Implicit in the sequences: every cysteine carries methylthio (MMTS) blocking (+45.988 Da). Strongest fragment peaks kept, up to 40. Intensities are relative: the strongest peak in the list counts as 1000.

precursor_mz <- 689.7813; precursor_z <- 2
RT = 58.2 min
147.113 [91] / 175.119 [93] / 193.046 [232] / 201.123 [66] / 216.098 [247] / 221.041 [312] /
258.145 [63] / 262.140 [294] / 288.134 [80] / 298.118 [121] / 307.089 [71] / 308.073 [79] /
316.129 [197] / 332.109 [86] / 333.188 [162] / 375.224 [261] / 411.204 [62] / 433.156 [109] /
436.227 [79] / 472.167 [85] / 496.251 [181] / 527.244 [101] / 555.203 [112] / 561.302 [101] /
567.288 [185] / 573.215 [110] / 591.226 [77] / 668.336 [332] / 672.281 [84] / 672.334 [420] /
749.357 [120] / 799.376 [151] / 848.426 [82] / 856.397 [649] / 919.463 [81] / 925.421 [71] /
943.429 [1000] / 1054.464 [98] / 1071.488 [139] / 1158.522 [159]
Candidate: CASQSGMTAYGTR
Estimated confidence: 99%
Could also be: -
Matched intensity: 60%
Backbone bonds with an ion: 10 of 12
Source protein: Calponin-2 (Cnn2, Q08093)
Position in protein: 175-187
Species: Mus musculus
Stretches of unproven order: C1-A2, G11-T12
Labelled peaks: y1 = 175.119, a2 = 193.046, int. SQ = 216.098, b2 = 221.041, b3 = 308.073, y3 = 333.188, y4 = 496.251, y10-18^2+ = 527.244, y5 = 567.288, y6 = 668.336, y7 = 799.376, y8 = 856.397, y9-18 = 925.421, y9 = 943.429, y10-17 = 1054.464, y10 = 1071.488, y11 = 1158.522

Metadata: Organism: Mus musculus. Sample details: strain: TSGFP trophoblast stem cell line; material: trophoblast stem cells; genotype: Tbl1x-3xFlag overexpression; treatment: PD0325901; dose: 3 µM; extract: anti-FLAG co-immunoprecipitation of nuclear extract, on-bead digest; method: Orbitrap Fusion Lumos. Proteins were subjected to digestion with trypsin. Fragmentation used: HCD.